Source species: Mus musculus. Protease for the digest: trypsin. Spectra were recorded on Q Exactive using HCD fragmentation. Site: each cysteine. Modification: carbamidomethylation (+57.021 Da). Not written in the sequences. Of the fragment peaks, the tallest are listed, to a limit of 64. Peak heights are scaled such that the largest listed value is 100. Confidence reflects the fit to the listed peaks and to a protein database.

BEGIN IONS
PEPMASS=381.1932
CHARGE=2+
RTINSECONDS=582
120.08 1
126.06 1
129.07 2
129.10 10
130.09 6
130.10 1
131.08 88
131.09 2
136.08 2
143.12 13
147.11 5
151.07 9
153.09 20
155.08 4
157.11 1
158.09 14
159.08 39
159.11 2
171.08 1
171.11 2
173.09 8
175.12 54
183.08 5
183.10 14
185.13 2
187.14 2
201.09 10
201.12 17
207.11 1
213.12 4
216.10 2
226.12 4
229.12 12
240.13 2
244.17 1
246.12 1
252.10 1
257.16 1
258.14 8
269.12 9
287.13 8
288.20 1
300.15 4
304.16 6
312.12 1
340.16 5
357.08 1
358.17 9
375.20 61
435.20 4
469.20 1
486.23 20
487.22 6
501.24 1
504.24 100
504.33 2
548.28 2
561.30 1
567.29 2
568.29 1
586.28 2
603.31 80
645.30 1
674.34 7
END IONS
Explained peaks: 175.12 is y1 | 304.16 is y2 | 375.20 is y3 | 504.24 is y4 | 603.31 is y5 | 674.34 is y6 | 159.08 is b2 | 258.14 is b3 | 157.11 is y1-H2O | 158.09 is y1-NH3 | 287.13 is y2-NH3 | 358.17 is y3-NH3 | 486.23 is y4-H2O | 586.28 is y5-NH3 | 240.13 is b3-H2O | 131.08 is a2 | 143.12 is int. AV-CO | 171.11 is int. AV | 173.09 is int. EA-CO | 183.08 is int. EA-H2O | 201.09 is int. EA | 201.12 is int. VE-CO | 229.12 is int. VE | 300.15 is int. AVE
Best candidate: SAVEAER (99%)
Calculated mass: 760.3715 Da
Mass error: +0.4 ppm
Explained intensity: 80%
Protein: Dolichyl-diphosphooligosaccharide--protein glycosyltransferase subunit 1 (Rpn1, Q91YQ5)
Residues: 566-572
Species: Mus musculus
Neutral mass: 760.372 Da
Stretches of unproven order: none